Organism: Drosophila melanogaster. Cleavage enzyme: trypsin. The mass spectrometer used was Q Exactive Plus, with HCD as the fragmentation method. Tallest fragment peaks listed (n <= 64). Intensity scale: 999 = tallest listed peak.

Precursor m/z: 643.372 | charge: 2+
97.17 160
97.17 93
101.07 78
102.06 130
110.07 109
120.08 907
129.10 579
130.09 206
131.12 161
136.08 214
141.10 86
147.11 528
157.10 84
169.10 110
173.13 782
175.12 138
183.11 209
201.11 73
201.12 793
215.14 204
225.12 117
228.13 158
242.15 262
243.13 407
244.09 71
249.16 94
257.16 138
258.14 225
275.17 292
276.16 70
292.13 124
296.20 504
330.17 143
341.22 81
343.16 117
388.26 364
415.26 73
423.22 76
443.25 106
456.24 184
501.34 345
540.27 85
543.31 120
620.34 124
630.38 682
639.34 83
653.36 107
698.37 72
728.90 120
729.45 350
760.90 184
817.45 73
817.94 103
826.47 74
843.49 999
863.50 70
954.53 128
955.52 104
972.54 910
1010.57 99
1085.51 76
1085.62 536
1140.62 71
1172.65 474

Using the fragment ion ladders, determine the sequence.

Precursor: m/z 643.372; charge: 2+; neutral mass: 1284.729 Da.

The y ions, taken from the C-terminus, build up from water plus a proton (19.018):
y1 147.11: +128.09 = K
y2 275.17: +128.06 = Q
y3 388.26: +113.09 = L/I
y4 501.34: +113.08 = L/I
y5 630.38: +129.04 = E
y6 729.45: +99.07 = V
y7 843.49: +114.04 = N
y8 972.54: +129.05 = E
y9 1085.62: +113.08 = L/I
y10 1172.65: +87.03 = S
From the last y ion up to MH+: 113.09 = L/I

We read the b series from the N-terminus, starting from a proton (1.007):
b2 201.12: +200.11 = maybe L/I + S, or T + V; order not shown
b4 443.25: +242.13 = maybe E + L/I, or K + N; order not shown

So the match is LSLENVELLQK, and its mass works out to 1284.729 Da. The ladders do not distinguish L from I.

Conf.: 0.99
Peak assignments: {"imm. Q": 101.07, "imm. E": 102.06, "y(1)-H2O": 129.10, "y(1)-NH3": 130.09, "y(1)": 147.11, "a(2)": 173.13, "b(2)-H2O": 183.11, "b(2)": 201.12, "int LE-CO": 215.14, "int LE-H2O": 225.12, "int LQ": 242.15, "int LE": 243.13, "int EN": 244.09, "y(2)-H2O": 257.16, "y(2)-NH3": 258.14, "y(2)": 275.17, "b(3)-H2O": 296.20, "int SLE": 330.17, "int ENV": 343.16, "y(3)": 388.26, "a(4)": 415.26, "b(4)": 443.25, "int LENV": 456.24, "y(4)": 501.34, "b(5)-NH3": 540.27, "y(9) 2+": 543.31, "y(5)": 630.38, "b(6)-NH3": 639.34, "y(6)": 729.45, "y(7)-NH3": 826.47, "y(7)": 843.49, "y(8)-H2O": 954.53, "y(8)-NH3": 955.52, "y(8)": 972.54, "y(9)": 1085.62, "y(10)": 1172.65}